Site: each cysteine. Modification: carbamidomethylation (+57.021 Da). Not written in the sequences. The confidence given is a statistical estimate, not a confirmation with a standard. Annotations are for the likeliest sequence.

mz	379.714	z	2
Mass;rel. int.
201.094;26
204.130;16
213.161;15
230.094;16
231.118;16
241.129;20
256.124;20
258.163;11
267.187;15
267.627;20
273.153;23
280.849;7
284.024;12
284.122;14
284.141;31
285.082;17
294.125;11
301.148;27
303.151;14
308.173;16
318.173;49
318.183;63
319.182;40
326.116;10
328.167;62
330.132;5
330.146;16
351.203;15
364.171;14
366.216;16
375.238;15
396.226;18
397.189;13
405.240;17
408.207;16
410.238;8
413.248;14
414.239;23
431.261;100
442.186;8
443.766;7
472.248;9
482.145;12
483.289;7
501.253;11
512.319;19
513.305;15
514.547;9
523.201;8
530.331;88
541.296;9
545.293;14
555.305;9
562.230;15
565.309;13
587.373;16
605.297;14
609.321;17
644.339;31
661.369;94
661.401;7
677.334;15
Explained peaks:
204.13	y2
301.15	y3-NH3
318.17	y3
328.17	b3
413.25	y4-H2O
414.24	y4-NH3
431.26	y4
513.31	y5-NH3
530.33	y5
555.31	b5
644.34	y6-NH3
661.37	y6
First choice: PMVINGK
Match probability: 0.98
Could also be: none
PTMs: none; Elemental formula: C33H59N9O9S; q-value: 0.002; Protein: Dihydrolipoyllysine-residue succinyltransferase component of 2-oxoglutarate dehydrogenase complex (sucB, A0A0H3C529); Location: 352-358; Neutral mass: 757.413 Da; Residues whose order the peaks leave open: G6-K7

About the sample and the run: The biological source of the sample is Caulobacter vibrioides NA1000. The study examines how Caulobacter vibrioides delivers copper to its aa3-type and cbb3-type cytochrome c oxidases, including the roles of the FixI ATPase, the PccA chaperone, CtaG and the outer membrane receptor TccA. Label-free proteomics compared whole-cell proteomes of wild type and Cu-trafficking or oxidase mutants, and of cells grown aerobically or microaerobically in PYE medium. Sample conditions: strain: NA1000; material: whole cells. Enzyme used for proteolysis: trypsin. Spectra from timsTOF Pro.